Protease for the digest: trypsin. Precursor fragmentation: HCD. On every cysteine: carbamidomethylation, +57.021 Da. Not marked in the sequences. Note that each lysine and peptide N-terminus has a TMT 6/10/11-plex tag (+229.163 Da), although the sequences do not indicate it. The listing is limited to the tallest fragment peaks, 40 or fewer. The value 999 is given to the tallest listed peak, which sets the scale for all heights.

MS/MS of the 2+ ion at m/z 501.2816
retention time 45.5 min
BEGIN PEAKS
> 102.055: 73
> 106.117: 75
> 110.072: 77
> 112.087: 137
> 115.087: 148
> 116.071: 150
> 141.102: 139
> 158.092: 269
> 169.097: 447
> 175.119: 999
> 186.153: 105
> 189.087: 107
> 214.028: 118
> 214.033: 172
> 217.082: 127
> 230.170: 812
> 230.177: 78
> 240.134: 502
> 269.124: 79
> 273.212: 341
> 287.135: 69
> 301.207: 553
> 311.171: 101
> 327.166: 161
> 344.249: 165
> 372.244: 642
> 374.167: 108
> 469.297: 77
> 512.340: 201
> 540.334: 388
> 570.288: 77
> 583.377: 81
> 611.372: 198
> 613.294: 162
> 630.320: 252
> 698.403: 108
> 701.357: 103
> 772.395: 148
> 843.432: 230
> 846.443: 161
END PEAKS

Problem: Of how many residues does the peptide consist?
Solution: A total of 8 residues.

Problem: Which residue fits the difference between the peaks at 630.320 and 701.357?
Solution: Difference 71.037, in line with alanine (A) (residue mass 71.037).

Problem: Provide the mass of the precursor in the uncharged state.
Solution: Mass (neutral) 1000.549 Da, computed as (m/z − 1.00728) × 2.

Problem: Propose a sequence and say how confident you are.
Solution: AAPAASER (99%)

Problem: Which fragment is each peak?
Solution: 175.119 (y1); 230.170 (intact tag); 372.244 (b2); 301.207 (b1); 240.134 (int APA); 169.097 (int AP); 540.334 (b4); 273.212 (a1); 158.092 (y1-NH3); 630.320 (y6); 512.340 (a4); 611.372 (b5); 344.249 (a2); 613.294 (y6-NH3); 327.166 (int PAAS); 141.102 (int AP-CO); 112.087 (immonium R-NH3); 217.082 (int SE); 698.403 (b6); 374.167 (y3-NH3); 189.087 (int SE-CO); 701.357 (y7); 311.171 (int APAA); 583.377 (a5); 469.297 (b3); 102.055 (immonium E); 287.135 (y2-NH3)